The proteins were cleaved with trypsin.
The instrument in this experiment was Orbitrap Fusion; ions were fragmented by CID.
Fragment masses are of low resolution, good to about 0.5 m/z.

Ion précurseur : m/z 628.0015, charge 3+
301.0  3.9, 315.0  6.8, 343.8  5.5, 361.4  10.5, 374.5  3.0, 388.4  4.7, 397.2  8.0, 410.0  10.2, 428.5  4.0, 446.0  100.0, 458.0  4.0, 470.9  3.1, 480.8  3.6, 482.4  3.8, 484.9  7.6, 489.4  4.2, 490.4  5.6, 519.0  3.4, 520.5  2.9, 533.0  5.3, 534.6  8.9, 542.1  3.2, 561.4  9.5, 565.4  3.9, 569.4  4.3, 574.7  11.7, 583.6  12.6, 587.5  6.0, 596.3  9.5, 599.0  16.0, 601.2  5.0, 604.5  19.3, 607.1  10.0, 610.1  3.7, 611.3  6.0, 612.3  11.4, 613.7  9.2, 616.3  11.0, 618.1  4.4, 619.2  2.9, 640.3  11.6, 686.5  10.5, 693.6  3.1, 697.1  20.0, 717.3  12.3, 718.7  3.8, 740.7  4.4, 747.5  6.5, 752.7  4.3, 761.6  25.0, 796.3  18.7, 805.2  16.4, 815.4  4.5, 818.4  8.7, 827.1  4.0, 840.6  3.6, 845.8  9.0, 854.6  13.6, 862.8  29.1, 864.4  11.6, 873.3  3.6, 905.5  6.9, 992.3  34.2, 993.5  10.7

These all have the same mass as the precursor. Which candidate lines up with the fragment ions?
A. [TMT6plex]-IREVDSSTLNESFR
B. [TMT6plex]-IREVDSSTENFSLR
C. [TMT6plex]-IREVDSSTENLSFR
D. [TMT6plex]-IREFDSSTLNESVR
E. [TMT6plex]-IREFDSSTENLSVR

Answer: D, [TMT6plex]-IREFDSSTLNESVR. Matches (b and y ions) = 4 for A, 3 for B, 3 for C, 19 for D and 15 for E.

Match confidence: very strong
What each peak is: y3 at 361.4; y4 at 490.4; y5 at 604.5; y6 at 717.3; y7 at 818.4; y7++ at 410.0; y8 at 905.5; y9 at 992.3; b5++ at 446.0; b7++ at 533.0; b8++ at 583.6; b9++ at 640.3; b10++ at 697.1; b12++ at 805.2; b13++ at 854.6; b2-NH3 at 482.4; b11++ or y13-H2O++ at 761.6; y9 M+1 at 993.5